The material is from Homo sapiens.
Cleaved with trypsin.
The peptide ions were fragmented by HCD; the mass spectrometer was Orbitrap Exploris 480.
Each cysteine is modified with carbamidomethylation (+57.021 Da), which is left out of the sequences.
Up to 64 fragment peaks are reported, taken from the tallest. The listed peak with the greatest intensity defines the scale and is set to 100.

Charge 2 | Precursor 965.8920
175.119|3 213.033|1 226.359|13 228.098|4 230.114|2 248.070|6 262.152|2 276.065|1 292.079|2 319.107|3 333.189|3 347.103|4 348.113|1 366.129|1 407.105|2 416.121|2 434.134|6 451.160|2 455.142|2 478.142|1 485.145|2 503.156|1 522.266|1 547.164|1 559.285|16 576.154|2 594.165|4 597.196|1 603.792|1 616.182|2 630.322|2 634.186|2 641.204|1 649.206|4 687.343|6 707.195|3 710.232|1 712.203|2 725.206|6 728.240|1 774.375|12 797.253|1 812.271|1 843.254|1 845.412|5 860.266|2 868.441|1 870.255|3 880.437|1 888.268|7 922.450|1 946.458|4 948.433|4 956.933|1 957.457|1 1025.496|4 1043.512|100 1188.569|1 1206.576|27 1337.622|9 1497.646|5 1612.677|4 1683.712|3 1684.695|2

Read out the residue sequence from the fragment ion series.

Precursor: m/z 965.8920; charge: 2+; neutral mass: 1929.769 Da.

Take water plus a proton (19.018) as the start and read the y series from the C-terminus:
y1 175.119: +156.101 = R
y2 262.152: +87.033 = S
y3 333.189: +71.037 = A
y5 559.285: +226.096 = tentatively E + P, order unknown
y6 630.322: +71.037 = A
y7 687.343: +57.021 = G
y8 774.375: +87.032 = S
y9 845.412: +71.037 = A
y10 946.458: +101.046 = T
y11 1043.512: +97.054 = P
y12 1206.576: +163.064 = Y
y13 1337.622: +131.046 = M
y14 1497.646: +160.024 = C(+57.02)
y15 1612.677: +115.031 = D
y16 1683.712: +71.035 = A
From the last y ion to the whole peptide (MH+): 247.06 = tentatively C(+57.02) + S, order unknown

b-ion series, N-terminus onward, starting at 1.007 (a proton):
b2 248.070: +247.063 = tentatively C(+57.02) + S, order unknown
b3 319.107: +71.037 = A
b4 434.134: +115.027 = D
b5 594.165: +160.031 = C(+57.02)
b6 725.206: +131.041 = M
b7 888.268: +163.062 = Y

These singly charged ions give only part of the sequence: (247.063 Da)ADCMYPTASGA(226.096 Da)ASR.

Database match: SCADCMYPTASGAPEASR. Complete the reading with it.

SC(+57.02) weighs 247.063, for the gap of 247.063.
PE weighs 226.095, for the gap of 226.096.
Peptide mass: 1929.766 Da (calculated).

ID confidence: very high
Matched peaks: 175.119 y(1) +R, 262.152 y(2) +S, 333.189 y(3) +A, 559.285 y(5) +PE, 630.322 y(6) +A, 687.343 y(7) +G, 774.375 y(8) +S, 845.412 y(9) +A, 946.458 y(10) +T, 1043.512 y(11) +P, 522.266 y(11)++, 1206.576 y(12) +Y, 603.792 y(12)++, 1337.622 y(13) +M, 1497.646 y(14) +C, 1612.677 y(15) +D, 1683.712 y(16) +A, 248.070 b(2) +SC, 319.107 b(3) +A, 434.134 b(4) +D, 594.165 b(5) +C, 725.206 b(6) +M, 888.268 b(7) +Y, 1025.496 y(11)-H2O, 1188.569 y(12)-H2O, 416.121 b(4)-H2O, 576.154 b(5)-H2O, 707.195 b(6)-H2O, 870.255 b(7)-H2O, 276.065 internal DC, 292.079 internal CM, 347.103 internal CAD, 407.105 internal DCM, 455.142 internal CMY, 478.142 internal ADCM